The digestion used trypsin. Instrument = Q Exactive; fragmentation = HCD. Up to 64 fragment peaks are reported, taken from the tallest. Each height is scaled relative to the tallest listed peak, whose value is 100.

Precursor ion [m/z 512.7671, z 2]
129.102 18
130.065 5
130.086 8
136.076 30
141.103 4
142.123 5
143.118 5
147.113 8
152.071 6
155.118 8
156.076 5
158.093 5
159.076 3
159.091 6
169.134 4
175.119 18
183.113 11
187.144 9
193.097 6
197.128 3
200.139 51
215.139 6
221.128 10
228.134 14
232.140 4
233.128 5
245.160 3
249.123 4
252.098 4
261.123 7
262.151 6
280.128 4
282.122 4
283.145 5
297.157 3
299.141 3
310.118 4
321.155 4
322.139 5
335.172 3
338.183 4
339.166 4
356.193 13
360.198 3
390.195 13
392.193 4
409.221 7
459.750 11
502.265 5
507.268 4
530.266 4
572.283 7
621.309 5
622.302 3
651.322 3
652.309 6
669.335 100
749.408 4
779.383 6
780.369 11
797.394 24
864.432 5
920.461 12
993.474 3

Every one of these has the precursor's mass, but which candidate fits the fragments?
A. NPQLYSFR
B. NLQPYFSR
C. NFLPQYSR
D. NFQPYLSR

The answer is NLQPYFSR, option B. In terms of matched b and y ions, the counts are 3 for A, 9 for B, 2 for C and 2 for D.

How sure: 99%
Ions assigned: 175.119 y1 | 262.151 y2 | 409.221 y3 | 572.283 y4 | 669.335 y5 | 335.172 y5²⁺ | 797.394 y6 | 228.134 b2 | 356.193 b3 | 158.093 y1-NH3 | 392.193 y3-NH3 | 651.322 y5-H2O | 652.309 y5-NH3 | 779.383 y6-H2O | 780.369 y6-NH3 | 390.195 y6-H2O²⁺ | 338.183 b3-H2O | 339.166 b3-NH3 | 200.139 a2 | 233.128 int. PY-CO | 261.123 int. PY | 502.265 int. LQPY | 136.076 immonium Y